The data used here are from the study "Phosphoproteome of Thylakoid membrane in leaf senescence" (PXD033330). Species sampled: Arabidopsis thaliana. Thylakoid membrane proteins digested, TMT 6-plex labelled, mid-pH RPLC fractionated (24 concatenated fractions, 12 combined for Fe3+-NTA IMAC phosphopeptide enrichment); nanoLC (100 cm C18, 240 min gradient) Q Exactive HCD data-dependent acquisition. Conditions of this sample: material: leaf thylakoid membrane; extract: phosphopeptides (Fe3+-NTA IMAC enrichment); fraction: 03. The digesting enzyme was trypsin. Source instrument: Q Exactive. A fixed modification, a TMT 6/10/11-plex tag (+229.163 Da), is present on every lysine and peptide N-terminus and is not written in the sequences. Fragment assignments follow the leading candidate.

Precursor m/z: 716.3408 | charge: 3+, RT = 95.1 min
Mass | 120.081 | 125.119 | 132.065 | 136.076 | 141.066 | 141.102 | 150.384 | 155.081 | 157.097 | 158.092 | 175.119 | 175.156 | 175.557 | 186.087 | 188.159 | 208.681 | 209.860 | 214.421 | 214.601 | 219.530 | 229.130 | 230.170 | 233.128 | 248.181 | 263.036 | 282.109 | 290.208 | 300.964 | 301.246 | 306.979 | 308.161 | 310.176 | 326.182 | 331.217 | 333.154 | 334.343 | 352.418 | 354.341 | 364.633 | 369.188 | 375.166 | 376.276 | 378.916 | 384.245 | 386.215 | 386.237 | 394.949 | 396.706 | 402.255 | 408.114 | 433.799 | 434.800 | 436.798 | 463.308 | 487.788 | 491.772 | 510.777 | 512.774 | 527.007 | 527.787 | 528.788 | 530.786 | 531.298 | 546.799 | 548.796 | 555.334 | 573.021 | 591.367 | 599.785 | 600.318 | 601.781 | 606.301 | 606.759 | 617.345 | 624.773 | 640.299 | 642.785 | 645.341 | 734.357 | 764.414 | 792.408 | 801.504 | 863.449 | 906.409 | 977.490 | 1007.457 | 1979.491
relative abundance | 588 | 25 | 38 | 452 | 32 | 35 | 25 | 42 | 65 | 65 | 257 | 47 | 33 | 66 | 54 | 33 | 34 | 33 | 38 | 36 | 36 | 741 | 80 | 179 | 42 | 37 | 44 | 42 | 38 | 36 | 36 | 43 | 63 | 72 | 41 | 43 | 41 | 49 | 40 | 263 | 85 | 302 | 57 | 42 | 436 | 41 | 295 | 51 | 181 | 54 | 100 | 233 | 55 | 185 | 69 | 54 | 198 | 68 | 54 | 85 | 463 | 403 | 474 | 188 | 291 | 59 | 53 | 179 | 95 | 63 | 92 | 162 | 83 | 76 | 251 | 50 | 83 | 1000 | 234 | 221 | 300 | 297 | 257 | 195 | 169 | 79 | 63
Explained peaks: y1 (175.119) | y4 (386.215) | y6 (606.301) | y7 (734.357) | y9 (906.409) | y10 (1007.457) | y12++ (642.785) | b1 (331.217) | b2 (402.255) | b3 (531.298) | b4 (645.341) | b5 (792.408) | b6 (863.449) | b7 (977.490) | y1-NH3 (158.092) | y4-NH3 (369.188) | b2-H2O (384.245) | a4 (617.345) | a5 (764.414) | int PG (155.081) | int AN (186.087) | int NFA (333.154) | int GYPG (375.166) | imm. F (120.081) | imm. Y (136.076) | whole tag (230.170)
Ranked matches: {"TAENFANYTGDQGYPGGR": "99%"}
PTMs: only the fixed ones
Theoretical neutral mass: 2145.9919 Da
Backbone bonds with an ion: 13 of 17
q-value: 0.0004
Measured neutral mass: 2146.001 Da